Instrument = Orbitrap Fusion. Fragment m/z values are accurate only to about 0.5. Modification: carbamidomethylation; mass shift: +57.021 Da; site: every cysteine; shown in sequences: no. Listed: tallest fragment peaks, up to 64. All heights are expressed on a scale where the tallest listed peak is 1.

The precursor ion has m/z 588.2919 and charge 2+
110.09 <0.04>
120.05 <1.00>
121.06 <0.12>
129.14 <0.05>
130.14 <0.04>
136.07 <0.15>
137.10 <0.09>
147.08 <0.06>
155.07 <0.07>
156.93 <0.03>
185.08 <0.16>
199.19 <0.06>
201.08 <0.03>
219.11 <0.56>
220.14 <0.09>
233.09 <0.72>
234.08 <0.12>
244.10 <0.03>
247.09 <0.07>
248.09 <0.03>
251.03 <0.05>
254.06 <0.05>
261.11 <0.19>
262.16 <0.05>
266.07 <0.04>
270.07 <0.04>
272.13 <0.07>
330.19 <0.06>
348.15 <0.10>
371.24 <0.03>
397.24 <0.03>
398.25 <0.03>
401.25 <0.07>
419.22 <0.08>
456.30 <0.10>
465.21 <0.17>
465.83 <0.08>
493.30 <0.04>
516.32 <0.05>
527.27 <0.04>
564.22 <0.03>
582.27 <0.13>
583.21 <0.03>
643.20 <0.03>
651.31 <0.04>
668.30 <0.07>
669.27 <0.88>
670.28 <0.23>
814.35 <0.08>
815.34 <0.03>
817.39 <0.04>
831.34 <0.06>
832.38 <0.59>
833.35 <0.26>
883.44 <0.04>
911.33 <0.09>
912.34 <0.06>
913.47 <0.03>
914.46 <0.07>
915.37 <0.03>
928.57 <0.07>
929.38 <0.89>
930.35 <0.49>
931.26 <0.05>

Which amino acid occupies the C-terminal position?
R = arginine.

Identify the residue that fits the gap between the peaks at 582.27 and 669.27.
Gap of 87.00 observed, consistent with residue mass 87.03 for serine (S).

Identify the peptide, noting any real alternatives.
FVPYSYFSR(+10), 0.99

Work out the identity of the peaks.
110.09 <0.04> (?)
120.05 <1.00> (?)
121.06 <0.12> (?)
129.14 <0.05> (?)
130.14 <0.04> (?)
136.07 <0.15> (Y immonium)
137.10 <0.09> (?)
147.08 <0.06> (?)
155.07 <0.07> (?)
156.93 <0.03> (?)
185.08 <0.16> (y1)
199.19 <0.06> (?)
201.08 <0.03> (?)
219.11 <0.56> (a2)
220.14 <0.09> (?)
233.09 <0.72> (?)
234.08 <0.12> (?)
244.10 <0.03> (?)
247.09 <0.07> (b2)
248.09 <0.03> (?)
251.03 <0.05> (?)
254.06 <0.05> (?)
261.11 <0.19> (?)
262.16 <0.05> (?)
266.07 <0.04> (?)
270.07 <0.04> (?)
272.13 <0.07> (y2)
330.19 <0.06> (?)
348.15 <0.10> (?)
371.24 <0.03> (?)
397.24 <0.03> (?)
398.25 <0.03> (?)
401.25 <0.07> (y3-H2O)
419.22 <0.08> (y3)
456.30 <0.10> (y7-H2O(2+))
465.21 <0.17> (y7(2+))
465.83 <0.08> (?)
493.30 <0.04> (?)
516.32 <0.05> (?)
527.27 <0.04> (?)
564.22 <0.03> (y4-H2O)
582.27 <0.13> (y4)
583.21 <0.03> (y4 M+1)
643.20 <0.03> (?)
651.31 <0.04> (y5-H2O)
668.30 <0.07> (?)
669.27 <0.88> (y5)
670.28 <0.23> (y5 M+1)
814.35 <0.08> (y6-H2O)
815.34 <0.03> (?)
817.39 <0.04> (?)
831.34 <0.06> (?)
832.38 <0.59> (y6)
833.35 <0.26> (y6 M+1)
883.44 <0.04> (?)
911.33 <0.09> (y7-H2O)
912.34 <0.06> (?)
913.47 <0.03> (?)
914.46 <0.07> (?)
915.37 <0.03> (?)
928.57 <0.07> (?)
929.38 <0.89> (y7)
930.35 <0.49> (y7 M+1)
931.26 <0.05> (?)

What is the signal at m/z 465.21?
For m/z 465.21, the assignment is y7(2+): the last 7 residues (PYSYFSR), charge 2+.